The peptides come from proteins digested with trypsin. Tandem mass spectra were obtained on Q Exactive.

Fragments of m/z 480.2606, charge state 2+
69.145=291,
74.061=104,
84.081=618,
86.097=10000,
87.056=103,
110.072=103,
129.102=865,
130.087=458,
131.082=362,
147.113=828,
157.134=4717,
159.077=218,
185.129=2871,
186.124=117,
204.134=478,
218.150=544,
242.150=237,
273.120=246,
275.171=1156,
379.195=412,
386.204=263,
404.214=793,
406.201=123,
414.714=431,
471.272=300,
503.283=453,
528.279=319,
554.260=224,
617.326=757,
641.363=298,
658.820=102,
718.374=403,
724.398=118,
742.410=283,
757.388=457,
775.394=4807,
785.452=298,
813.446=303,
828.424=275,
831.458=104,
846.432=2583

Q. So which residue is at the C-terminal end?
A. Lysine, K.

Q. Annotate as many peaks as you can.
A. 147.11 = y1 +K, 204.13 = y2 +G, 275.17 = y3 +A, 404.21 = y4 +E, 503.28 = y5 +V, 617.33 = y6 +N, 718.37 = y7 +T, 775.39 = y8 +G, 846.43 = y9 +A, 185.13 = b2 +LA, 242.15 = b3 +G, 129.10 = y1-H2O, 130.09 = y1-NH3, 186.12 = y2-H2O, 386.20 = y4-H2O, 757.39 = y8-H2O, 379.20 = y8-H2O++, 828.42 = y9-H2O, 414.71 = y9-H2O++, 157.13 = a2, 131.08 = int. GT-CO, 159.08 = int. GT, 273.12 = int. GTN, 74.06 = imm(T), 84.08 = imm(K-NH3), 86.10 = imm(L/I), 87.06 = imm(N)

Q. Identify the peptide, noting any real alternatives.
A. LAGTNVEAGK - very high, 99%

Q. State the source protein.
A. Succinate--CoA ligase [ADP-forming] subunit beta (sucC, A0ABX6EIR5, Methylocystis rosea), residues 350 to 359.